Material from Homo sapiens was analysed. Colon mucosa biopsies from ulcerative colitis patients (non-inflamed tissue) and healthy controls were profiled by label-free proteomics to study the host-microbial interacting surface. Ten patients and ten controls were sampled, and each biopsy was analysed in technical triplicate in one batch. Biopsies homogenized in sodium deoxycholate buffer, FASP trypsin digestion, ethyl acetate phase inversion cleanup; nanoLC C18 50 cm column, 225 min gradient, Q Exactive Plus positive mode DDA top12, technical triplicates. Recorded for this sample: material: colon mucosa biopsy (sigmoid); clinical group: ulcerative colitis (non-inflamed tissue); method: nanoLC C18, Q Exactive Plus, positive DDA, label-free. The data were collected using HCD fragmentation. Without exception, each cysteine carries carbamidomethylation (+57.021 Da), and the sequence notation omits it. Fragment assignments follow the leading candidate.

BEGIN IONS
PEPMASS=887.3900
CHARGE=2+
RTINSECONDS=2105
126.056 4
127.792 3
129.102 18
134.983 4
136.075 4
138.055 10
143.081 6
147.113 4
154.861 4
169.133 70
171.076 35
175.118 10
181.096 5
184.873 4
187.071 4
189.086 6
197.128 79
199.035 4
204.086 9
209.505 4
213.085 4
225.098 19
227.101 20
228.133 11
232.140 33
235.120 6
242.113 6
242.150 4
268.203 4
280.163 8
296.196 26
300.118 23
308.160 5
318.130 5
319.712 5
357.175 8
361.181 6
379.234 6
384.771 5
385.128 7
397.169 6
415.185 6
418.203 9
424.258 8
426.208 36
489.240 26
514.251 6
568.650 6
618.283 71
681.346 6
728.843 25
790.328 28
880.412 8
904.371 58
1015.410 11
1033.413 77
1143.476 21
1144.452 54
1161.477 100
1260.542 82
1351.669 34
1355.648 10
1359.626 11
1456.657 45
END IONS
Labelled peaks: y_1 +R = 175.118, y_2 +G = 232.140, y_3 +E = 361.181, y_4 +G = 418.203, y_5 +A = 489.240, y_6 +E = 618.283, y_8 +GD = 790.328, y_9 +N = 904.371, y_10 +E = 1033.413, y_11 +Q = 1161.477, y_12 +V = 1260.542, y_13 +V = 1359.626, y_14 +P = 1456.657, y_14++ = 728.843, b_2 +ST = 189.086, b_3 +E = 318.130, b_4 +P = 415.185, b_5 +V = 514.251, y_10-H2O = 1015.410, y_11-H2O = 1143.476, y_11-NH3 = 1144.452, b_2-H2O = 171.076, b_3-H2O = 300.118, b_4-H2O = 397.169, internal PV-CO = 169.133, internal GE = 187.071, internal PV = 197.128, internal EP = 227.101, internal VQ = 228.133, internal PVV = 296.196, internal VQE = 357.175, internal PVVQ = 424.258
Best match: STEPVVQENGDEAGEGR - very likely
Modified residues: none; Chemical formula: C70H112N22O32; Calculated mass: 1772.7813 Da; Precursor mass error: -8.9 ppm; Intensity explained: 79%; Protein match: Vigilin (HDLBP, Q00341); Protein positions: 919-935; Taxon: Homo sapiens; Residues whose order the peaks leave open: S1-T2, G10-D11